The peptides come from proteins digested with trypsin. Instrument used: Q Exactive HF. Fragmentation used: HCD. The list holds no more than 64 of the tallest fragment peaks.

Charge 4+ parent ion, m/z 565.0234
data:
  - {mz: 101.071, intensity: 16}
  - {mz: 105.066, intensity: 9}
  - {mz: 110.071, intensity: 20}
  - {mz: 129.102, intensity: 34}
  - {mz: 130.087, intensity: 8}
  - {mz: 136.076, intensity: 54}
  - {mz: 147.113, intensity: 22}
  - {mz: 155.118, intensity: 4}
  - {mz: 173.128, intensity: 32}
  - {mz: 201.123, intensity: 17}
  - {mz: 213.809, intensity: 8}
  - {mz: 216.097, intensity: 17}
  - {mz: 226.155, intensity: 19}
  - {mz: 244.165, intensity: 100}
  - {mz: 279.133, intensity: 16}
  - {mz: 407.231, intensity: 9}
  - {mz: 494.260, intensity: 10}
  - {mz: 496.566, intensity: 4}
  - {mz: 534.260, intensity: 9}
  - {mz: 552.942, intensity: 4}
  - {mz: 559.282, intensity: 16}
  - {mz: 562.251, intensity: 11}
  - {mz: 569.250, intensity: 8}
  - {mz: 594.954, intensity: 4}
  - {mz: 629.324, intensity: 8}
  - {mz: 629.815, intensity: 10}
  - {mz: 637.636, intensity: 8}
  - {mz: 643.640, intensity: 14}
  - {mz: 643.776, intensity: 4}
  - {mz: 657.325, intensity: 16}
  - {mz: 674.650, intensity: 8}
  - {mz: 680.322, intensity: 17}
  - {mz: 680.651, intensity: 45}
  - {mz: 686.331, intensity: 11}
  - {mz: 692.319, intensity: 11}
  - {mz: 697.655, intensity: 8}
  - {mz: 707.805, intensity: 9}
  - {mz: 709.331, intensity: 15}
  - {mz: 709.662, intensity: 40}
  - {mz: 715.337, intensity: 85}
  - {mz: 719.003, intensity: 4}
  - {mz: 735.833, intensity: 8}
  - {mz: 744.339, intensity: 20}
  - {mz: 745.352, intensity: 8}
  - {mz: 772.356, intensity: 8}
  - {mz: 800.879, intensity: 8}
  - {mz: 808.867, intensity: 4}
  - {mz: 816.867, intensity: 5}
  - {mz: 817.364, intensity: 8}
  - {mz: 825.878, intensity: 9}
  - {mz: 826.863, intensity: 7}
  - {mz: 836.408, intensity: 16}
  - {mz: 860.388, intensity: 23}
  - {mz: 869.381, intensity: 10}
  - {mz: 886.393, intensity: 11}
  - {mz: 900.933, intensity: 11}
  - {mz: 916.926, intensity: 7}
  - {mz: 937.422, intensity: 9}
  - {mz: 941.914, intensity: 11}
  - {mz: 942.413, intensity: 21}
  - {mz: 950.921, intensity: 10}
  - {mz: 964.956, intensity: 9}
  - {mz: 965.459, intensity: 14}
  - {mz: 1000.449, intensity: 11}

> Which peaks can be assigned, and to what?
147.113 [y1 +K]; 244.165 [y2 +P]; 407.231 [y3 +Y]; 494.260 [y4 +S]; 657.325 [y5 +Y]; 772.356 [y6 +D]; 886.393 [y7 +N]; 1000.449 [y8 +N]; 569.250 [y9++ +H]; 836.408 [y13++]; 964.956 [y15++ +EQ]; 643.640 [y15+++]; 686.331 [y16+++ +Q]; 715.337 [y17+++ +S]; 201.123 [b2 +LS]; 629.324 [b10++]; 800.879 [b13++ +NND]; 534.260 [b13+++]; 129.102 [y1-H2O]; 130.087 [y1-NH3]; 226.155 [y2-H2O]; 869.381 [y7-NH3]; 916.926 [b15-H2O++]; 173.128 [a2]; 216.097 [SQ internal]; 101.071 [imm(Q)]; 110.071 [imm(H)]; 136.076 [imm(Y)]; 965.459 [y15++ isotope]

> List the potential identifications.
LSQEQHRIQHNNDYSYPK (99%)

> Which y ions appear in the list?
y1, y2, y3, y4, y5, y6, y7, y8, y9, y13, y15, y16 and y17.

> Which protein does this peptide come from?
Trafficking protein particle complex 8 (Trappc8, A0A286YCX6), residues 166 to 183.